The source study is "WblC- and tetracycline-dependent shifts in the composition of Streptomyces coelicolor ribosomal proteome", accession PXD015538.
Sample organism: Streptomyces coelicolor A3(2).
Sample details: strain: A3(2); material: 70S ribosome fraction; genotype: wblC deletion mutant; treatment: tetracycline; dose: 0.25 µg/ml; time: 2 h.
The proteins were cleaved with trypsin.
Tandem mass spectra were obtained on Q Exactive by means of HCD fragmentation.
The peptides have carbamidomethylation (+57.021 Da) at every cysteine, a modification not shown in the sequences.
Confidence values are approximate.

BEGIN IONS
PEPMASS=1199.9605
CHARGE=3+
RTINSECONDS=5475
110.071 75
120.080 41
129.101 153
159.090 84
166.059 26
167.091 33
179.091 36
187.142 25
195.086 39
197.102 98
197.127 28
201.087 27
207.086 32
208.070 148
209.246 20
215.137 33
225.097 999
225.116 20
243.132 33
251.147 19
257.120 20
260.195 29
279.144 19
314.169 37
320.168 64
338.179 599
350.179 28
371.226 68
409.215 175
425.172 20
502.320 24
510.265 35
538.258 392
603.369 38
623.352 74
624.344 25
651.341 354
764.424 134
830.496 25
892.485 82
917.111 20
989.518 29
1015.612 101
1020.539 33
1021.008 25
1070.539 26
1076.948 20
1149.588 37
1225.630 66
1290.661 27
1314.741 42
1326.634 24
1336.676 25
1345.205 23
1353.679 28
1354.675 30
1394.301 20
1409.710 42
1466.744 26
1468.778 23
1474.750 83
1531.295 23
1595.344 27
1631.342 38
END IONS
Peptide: SHIAEILQQEGFITGWKTEDAEVGKNLTLELK (99%)
Formula: C161H257N41O52
Calculated monoisotopic mass: 3596.8726 Da
From protein: Small ribosomal subunit protein uS8 (rpsH, P49399)
Position in protein: 34-65
Species: Streptomyces coelicolor
Measured neutral mass: 3596.860 Da
Matched peaks:
110.071  H immonium
120.080  F immonium
129.101  y1-H2O+
159.090  W immonium
187.142  internal-IT-CO
197.102  a2+
197.127  internal-IT-H2O
201.087  internal-AE
207.086  b2-H2O+
215.137  internal-IT
225.097  b2+
243.132  internal-EI
251.147  internal-HI
260.195  y2+
314.169  internal-IAE
320.168  b3-H2O+
338.179  b3+
371.226  y3-H2O+
409.215  b4+
502.320  y4+
510.265  a5+
538.258  b5+
603.369  y5+
651.341  b6+
764.424  b7+
830.496  y7+
892.485  b8+
1015.612  y9+
1020.539  b9+
1149.588  b10+
1314.741  y12+
1353.679  b12+
1354.675  b12+ iso1
1466.744  b13+
1595.344  y28++